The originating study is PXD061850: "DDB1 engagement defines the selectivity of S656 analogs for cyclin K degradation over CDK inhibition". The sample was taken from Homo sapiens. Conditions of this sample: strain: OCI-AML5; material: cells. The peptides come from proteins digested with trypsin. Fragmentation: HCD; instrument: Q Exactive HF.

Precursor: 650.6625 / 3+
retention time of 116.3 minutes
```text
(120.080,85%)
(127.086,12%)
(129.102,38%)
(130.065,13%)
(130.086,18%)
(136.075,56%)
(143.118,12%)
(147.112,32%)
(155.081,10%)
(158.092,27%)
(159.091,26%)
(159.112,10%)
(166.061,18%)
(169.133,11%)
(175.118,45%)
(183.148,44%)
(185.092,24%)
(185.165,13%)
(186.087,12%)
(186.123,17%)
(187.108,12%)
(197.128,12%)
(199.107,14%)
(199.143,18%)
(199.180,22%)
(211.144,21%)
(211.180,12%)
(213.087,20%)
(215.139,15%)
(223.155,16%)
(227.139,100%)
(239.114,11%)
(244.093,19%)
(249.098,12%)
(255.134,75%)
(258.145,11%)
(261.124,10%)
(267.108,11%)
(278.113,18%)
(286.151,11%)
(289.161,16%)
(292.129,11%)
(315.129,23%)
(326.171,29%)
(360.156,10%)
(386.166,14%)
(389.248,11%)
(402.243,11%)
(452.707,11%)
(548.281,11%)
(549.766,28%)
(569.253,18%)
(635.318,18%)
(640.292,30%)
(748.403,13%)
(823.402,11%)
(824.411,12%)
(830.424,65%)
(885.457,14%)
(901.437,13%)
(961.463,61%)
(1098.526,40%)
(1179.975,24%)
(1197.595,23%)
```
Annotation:
* 175.12 = y1+
* 289.16 = y3+
* 402.24 = y4+
* 830.42 = y8+
* 961.46 = y9+
* 1098.53 = y10+
* 549.77 = y10++
* 1197.60 = y11+
* 255.13 = b2+
* 326.17 = b3+
* 569.25 = b5+
* 640.29 = b6+
* 158.09 = y1-NH3+
* 286.15 = y5-NH3++
* 227.14 = a2+
* 186.09 = NA internal
* 244.09 = EN internal
* 315.13 = AEN internal
* 386.17 = AENA internal
* 159.09 = W immonium
Top hit: (+26.02)-LDAENAIVHMGGQWLGGR 90%
Mods: an acetaldehyde adduct on the N-terminus
Share of listed intensity explained: 46%
Source protein: Nucleolysin TIAR (TIAL1, Q01085)